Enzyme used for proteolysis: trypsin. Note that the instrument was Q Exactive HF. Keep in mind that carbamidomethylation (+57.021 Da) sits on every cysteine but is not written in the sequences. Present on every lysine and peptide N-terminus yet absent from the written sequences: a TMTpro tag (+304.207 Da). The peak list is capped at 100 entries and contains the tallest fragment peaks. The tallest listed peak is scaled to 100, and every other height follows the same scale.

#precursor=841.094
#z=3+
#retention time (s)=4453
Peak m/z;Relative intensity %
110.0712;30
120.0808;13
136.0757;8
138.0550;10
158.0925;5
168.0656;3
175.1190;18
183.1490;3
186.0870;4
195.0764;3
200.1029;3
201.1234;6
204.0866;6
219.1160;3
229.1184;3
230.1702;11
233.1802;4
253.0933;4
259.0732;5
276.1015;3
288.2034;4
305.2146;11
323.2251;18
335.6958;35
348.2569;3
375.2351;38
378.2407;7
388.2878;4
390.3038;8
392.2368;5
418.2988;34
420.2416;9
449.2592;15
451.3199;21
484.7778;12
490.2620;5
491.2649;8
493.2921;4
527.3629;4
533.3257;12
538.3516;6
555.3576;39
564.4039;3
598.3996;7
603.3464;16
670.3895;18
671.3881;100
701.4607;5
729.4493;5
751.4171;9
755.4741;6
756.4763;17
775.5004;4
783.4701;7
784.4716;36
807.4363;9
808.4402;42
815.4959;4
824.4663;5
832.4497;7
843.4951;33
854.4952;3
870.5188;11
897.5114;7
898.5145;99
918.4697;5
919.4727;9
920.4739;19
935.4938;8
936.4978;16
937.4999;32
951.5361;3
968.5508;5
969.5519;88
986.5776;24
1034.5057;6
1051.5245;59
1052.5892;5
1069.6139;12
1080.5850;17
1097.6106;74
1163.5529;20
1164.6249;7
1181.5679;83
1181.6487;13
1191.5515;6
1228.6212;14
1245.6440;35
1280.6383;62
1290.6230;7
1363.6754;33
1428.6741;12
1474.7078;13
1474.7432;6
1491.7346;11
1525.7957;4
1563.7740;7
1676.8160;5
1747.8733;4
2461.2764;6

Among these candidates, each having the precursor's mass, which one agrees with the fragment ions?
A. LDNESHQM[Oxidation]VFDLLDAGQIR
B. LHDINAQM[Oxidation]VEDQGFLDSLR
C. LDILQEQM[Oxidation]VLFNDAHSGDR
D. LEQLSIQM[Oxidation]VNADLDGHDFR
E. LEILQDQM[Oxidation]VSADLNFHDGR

LHDINAQM[Oxidation]VEDQGFLDSLR (B). For the b and y ions, the match counts are 4 for A, 17 for B, 3 for C, 2 for D and 2 for E.

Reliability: 99%
Identified fragments: 555.3576 (b2) | 375.2351 (y3) | 335.6958 (b3++) | 418.2988 (b1) | 110.0712 (imm. H) | 175.1190 (y1) | 670.3895 (b3) | 603.3464 (y5) | 449.2592 (b5++) | 120.0808 (imm. F) | 484.7778 (b6++) | 305.2146 (cleaved tag) | 807.4363 (y7) | 935.4938 (y8) | 390.3038 (a1) | 897.5114 (b5) | 783.4701 (b4) | 755.4741 (a4) | 968.5508 (b6) | 490.2620 (y4) | 918.4697 (y8-NH3) | 392.2368 (b4++) | 158.0925 (y1-NH3) | 527.3629 (a2) | 288.2034 (y2)